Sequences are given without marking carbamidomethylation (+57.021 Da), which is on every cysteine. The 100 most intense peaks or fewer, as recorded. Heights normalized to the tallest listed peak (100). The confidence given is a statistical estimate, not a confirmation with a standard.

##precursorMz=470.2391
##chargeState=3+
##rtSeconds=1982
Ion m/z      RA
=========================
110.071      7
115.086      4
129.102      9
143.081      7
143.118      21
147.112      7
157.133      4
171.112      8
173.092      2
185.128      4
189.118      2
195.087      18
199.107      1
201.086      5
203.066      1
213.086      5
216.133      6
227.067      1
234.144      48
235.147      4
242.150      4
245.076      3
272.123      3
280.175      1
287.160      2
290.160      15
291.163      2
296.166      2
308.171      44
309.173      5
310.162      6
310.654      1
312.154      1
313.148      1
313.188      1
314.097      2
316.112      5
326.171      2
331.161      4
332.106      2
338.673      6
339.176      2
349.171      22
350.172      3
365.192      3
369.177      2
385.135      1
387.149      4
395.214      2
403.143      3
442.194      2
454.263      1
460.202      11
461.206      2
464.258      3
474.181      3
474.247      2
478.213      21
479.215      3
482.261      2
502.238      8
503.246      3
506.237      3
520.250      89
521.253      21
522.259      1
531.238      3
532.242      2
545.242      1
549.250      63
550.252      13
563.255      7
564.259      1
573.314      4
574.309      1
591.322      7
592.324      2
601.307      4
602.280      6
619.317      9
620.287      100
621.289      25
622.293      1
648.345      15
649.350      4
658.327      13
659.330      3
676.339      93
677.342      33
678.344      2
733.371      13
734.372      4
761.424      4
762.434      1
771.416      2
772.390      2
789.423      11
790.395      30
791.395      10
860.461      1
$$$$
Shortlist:
* HGLPDVGLAAEDSK	very high
Modified residues: none
Chemical formula: C60H97N17O22
Calculated mass: 1407.6994 Da
Cleavages seen: 11 of 13
Neutral mass: 1407.695 Da
Order not fixed by the main ion series: H1-G2, P4-D5
Peak identities:
immonium H 110.071
internal AA-CO 115.086
y1-H2O 129.102
internal AA 143.081
internal GL-CO 143.118
y1 147.112
internal LA-CO 157.133
internal GL 171.112
internal AE-CO 173.092
internal LA 185.128
b2 195.087
internal AE 201.086
internal DS 203.066
internal PD 213.086
y2-H2O 216.133
internal ED-H2O 227.067
y2 234.144
y2 iso1 235.147
internal GLA 242.150
internal ED 245.076
internal DVG 272.123
a3 280.175
b3-H2O 290.160
b3-H2O iso1 291.163
b3 308.171
b3 iso1 309.173
b6 2+ 310.162
internal PDV 312.154
internal GLAA 313.188
internal EDS-H2O 314.097
internal AED 316.112
internal LPD 326.171
y3-H2O 331.161
internal EDS 332.106
b7 2+ 338.673
b7 2+ iso1 339.176
y3 349.171
y3 iso1 350.172
internal PDVG 369.177
internal AAED 387.149
b8 2+ 395.214
internal AEDS 403.143
y4-H2O 460.202
y4-H2O iso1 461.206
y4 478.213
y4 iso1 479.215
internal PDVGL 482.261
b5-H2O 502.238
b5-H2O iso1 503.246
b5 520.250
b5 iso1 521.253
b5 iso2 522.259
y5-H2O 531.238
y5-H2O iso1 532.242
y5 549.250
y5 iso1 550.252
a6 591.322
a6 iso1 592.324
b6-H2O 601.307
y6-H2O 602.280
b6 619.317
y6 620.287
y6 iso1 621.289
y6 iso2 622.293
a7 648.345
a7 iso1 649.350
b7-H2O 658.327
b7-H2O iso1 659.330
b7 676.339
b7 iso1 677.342
b7 iso2 678.344
y7 733.371
y7 iso1 734.372
a8 761.424
a8 iso1 762.434
b8-H2O 771.416
b8 789.423
y8 790.395
y8 iso1 791.395
b9 860.461

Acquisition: For these spectra the fragmentation method was HCD. No biological sample was used; the peptides were synthesised.